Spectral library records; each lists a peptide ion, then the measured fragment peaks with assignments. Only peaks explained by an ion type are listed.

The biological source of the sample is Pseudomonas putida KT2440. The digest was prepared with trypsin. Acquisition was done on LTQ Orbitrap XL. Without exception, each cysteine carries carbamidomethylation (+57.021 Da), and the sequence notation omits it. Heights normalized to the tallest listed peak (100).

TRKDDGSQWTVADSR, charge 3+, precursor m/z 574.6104
159.091:38(imm. W) 262.150:100(y2) 377.177:9(y3)
444.712:6(b8^2) 448.215:37(y4) 547.282:49(y5)
568.935:5(prec-NH3^3) 588.275:2(b10^2) 616.305:6(b5)
648.329:75(y6) 834.409:34(y7) 888.413:22(b8)
Estimated probability: 99%